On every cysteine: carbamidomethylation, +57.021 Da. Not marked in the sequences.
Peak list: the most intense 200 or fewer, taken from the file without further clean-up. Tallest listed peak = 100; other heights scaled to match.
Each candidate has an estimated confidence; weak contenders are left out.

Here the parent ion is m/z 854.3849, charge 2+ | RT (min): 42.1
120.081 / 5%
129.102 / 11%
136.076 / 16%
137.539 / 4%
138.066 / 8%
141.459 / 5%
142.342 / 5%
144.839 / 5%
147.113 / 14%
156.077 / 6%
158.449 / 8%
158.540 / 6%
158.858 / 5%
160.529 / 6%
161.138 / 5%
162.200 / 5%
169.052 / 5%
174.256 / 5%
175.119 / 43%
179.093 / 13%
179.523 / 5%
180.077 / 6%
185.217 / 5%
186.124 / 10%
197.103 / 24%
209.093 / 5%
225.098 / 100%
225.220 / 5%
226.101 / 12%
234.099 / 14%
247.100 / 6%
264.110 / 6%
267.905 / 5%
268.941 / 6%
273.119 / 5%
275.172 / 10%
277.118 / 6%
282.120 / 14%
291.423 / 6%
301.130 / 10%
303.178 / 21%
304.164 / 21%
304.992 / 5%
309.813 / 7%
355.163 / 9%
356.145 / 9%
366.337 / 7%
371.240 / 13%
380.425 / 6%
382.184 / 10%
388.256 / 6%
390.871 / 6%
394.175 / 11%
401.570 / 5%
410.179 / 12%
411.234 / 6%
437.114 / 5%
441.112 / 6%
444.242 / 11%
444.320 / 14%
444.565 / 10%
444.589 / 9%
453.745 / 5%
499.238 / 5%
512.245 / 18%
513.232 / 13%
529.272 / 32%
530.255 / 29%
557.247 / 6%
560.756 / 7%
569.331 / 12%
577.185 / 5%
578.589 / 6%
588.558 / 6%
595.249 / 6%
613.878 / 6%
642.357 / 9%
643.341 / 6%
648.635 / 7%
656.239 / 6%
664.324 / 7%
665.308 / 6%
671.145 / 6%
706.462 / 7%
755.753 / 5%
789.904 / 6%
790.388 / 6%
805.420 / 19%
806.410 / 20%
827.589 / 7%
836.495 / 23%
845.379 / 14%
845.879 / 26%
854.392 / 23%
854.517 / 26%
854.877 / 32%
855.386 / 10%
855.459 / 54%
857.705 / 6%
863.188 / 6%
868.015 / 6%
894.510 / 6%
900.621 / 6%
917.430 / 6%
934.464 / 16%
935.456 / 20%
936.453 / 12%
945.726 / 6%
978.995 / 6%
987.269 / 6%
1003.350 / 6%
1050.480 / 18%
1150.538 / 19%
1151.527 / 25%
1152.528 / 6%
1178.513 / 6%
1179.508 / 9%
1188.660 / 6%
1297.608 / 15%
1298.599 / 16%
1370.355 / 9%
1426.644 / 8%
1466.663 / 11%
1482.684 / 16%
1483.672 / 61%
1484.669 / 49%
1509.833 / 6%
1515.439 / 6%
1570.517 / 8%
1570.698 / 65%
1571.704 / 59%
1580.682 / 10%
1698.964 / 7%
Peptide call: HSGQFTDEYLPEQ(+0.98)R
Reliability: 98%
Mods: deamidation on Q13; Elemental formula: C74H106N20O27; Calculated mass: 1706.7536 Da; From protein: Nidogen-2 (NID2, Q14112); Protein positions: 1344-1357; Organism: Homo sapiens
Ion assignments:
* 120.08 = Imm-F
* 136.08 = Imm-Y
* 175.12 = y1+
* 197.10 = a2+
* 225.10 = b2+
* 226.10 = b2+ isotope
* 264.11 = b3-H2O+
* 273.12 = int(SGQ)
* 282.12 = b3+
* 304.16 = y2+
* 356.15 = int(PEQ(+0.98))
* 382.18 = a4+
* 410.18 = b4+
* 512.25 = y4-H2O+
* 513.23 = y4-NH3+
* 530.26 = y4+
* 557.25 = b5+
* 643.34 = y5+
* 806.41 = y6+
* 845.38 = p-H2O++
* 845.88 = p-NH3++
* 917.43 = y7-H2O+
* 935.46 = y7+
* 936.45 = y7+ isotope
* 1050.48 = y8+
* 1151.53 = y9+
* 1152.53 = y9+ isotope
* 1178.51 = b10+
* 1298.60 = y10+
* 1426.64 = y11+
* 1466.66 = y12-NH3+
* 1483.67 = y12+
* 1484.67 = y12+ isotope
* 1570.70 = y13+
* 1571.70 = y13+ isotope

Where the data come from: The sample derives from Homo sapiens. Experimental condition: clinical group: histologically normal; time: adult; material: heart; extract: basic reversed-phase peptide fractionation; method: basic reversed-phase fractionation, LTQ Orbitrap Elite; fraction: 11. The sample was digested using trypsin. Precursors were fragmented using HCD.